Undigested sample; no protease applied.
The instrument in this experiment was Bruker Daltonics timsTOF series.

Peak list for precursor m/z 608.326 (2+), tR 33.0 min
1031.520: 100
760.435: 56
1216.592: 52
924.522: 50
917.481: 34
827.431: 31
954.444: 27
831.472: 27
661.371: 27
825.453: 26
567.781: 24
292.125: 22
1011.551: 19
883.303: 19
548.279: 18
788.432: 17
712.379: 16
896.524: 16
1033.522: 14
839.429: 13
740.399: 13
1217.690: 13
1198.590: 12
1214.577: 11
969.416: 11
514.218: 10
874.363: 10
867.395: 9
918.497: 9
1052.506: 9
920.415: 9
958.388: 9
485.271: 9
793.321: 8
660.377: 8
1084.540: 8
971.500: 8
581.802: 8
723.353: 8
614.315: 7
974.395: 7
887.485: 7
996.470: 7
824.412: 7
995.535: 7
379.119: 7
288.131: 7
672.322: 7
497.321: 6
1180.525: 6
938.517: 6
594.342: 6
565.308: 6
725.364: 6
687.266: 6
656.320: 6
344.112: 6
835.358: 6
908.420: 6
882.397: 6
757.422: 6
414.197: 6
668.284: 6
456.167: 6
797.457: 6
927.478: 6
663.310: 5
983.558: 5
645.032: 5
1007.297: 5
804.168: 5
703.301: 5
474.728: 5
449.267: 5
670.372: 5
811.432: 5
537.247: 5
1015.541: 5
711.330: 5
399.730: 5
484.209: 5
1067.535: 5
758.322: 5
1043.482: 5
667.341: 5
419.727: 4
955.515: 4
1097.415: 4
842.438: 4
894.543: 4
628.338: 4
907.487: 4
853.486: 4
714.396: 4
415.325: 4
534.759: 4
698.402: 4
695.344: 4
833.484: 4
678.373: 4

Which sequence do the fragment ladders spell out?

Precursor m/z 608.326 at 2+ works out to 1214.637 Da neutral mass.

From a start of water plus a proton (19.018), the y ions read from the C-terminal end:
y2 292.125: +273.107 = a gap that fits S + W (order open)
y(n) 660.377: +368.252 = residues not identified by this step
y(n) 788.432: +128.055 = Q
y(n) 917.481: +129.049 = E
y(n) 1031.520: +114.039 = N
The gap from the last y ion to the whole peptide (MH+) is 184.12, which corresponds to a gap that fits A + L/I (order open)

Take a proton (1.007) as the start and read the b series from the N-terminus:
b(n) 712.379: +711.372 = residues not identified by this step
b(n) 825.453: +113.074 = L/I
b(n) 924.522: +99.069 = V
b(n) 1011.551: +87.029 = S
Delta mass, final b ion to full peptide (MH+ minus water): 186.08 = W

From b 712.379, y 660.377 and the neutral mass: 156.10 = R

What the steps support is [gap 184.12]NEQRLVSW; they leave the rest open. L is written for L/I.

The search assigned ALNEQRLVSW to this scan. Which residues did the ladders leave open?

- AL: calculated 184.121, observed 184.12
The whole peptide comes to 1214.641 Da, against 1214.637 measured.

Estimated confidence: 0.99
Peaks accounted for: y2 (292.125), QRLV internal (497.321), y5 (660.377), b6-NH3 (695.344), b6 (712.379), y6 (788.432), a7 (797.457), b7 (825.453), a8 (896.524), b8-NH3 (907.487), y7 (917.481), y7 isotope (918.497), b8 (924.522), a9 (983.558), b9 (1011.551), y8 (1031.520)